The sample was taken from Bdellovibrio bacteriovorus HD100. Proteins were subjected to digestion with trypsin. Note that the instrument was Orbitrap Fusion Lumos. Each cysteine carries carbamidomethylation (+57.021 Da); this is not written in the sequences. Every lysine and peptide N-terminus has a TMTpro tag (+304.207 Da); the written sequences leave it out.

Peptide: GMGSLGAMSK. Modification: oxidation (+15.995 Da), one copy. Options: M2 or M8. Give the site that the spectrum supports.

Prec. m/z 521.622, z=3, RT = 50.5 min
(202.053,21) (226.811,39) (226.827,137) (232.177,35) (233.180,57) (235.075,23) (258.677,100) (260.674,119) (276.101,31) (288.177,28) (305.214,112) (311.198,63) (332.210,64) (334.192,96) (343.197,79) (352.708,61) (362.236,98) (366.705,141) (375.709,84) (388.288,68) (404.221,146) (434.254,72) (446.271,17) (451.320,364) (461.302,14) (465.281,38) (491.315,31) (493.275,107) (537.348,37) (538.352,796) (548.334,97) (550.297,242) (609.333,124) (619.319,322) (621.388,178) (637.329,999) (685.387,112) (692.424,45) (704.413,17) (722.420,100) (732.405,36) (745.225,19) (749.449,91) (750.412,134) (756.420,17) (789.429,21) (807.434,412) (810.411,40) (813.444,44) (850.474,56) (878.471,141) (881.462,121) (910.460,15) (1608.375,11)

The location is M8: GMGSLGAM[+15.9949]SK. ion(s): b3 at 550.297, b4 at 637.329 and b6 at 807.434 | fits: M8 | does not fit: M2.

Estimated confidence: 99%
What each peak is:
637.329 b4
538.352 y2
807.434 b6
451.320 y1
619.319 b4-H2O
550.297 b3
621.388 y3-CH4SO
878.471 b7
750.412 b5
609.333 a4
260.674 y2-H2O^2
305.214 tag ion
685.387 y3
493.275 b2
722.420 a5
362.236 b1
334.192 y3-H2O^2
749.449 y5-CH4SO
343.197 y3^2
311.198 y3-CH4SO^2
850.474 a7
692.424 y4-CH4SO
813.444 y5
465.281 a2
732.405 b5-H2O
276.101 MGS internal
235.075 M[+15.9949]S internal
789.429 b6-H2O
756.420 y4